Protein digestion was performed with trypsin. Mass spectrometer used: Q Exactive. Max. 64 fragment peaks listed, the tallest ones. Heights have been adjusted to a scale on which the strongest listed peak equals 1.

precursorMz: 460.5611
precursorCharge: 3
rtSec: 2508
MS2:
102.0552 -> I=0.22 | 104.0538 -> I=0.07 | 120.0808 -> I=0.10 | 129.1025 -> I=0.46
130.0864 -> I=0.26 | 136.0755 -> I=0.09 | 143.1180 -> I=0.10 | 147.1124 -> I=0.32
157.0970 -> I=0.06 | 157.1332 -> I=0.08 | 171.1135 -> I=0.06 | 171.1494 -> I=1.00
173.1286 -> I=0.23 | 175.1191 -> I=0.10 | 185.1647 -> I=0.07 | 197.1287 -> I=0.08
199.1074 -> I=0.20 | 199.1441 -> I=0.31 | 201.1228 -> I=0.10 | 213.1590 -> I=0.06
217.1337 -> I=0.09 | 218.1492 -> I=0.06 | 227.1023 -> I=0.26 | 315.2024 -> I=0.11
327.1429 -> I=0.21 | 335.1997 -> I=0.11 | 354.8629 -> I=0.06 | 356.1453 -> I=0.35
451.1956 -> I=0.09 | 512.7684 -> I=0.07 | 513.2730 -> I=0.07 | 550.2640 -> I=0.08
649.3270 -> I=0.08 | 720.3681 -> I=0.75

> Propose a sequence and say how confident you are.
PEEPEEPKEPAK
P(correct): 99%

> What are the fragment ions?
147.11 y1, 218.15 y2, 315.20 y3, 335.20 y6 2+, 512.77 y9 2+, 227.10 b2, 356.15 b3, 129.10 y1-H2O, 130.09 y1-NH3, 201.12 y2-NH3, 199.11 a2, 102.06 E immonium, 513.27 y9 2+ M+1

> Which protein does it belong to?
ATP-dependent Clp protease proteolytic subunit (THAPSDRAFT_1738, B8BRT2, Thalassiosira pseudonana), residues 42 to 53.

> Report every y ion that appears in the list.
y1, y2, y3, y6 and y9.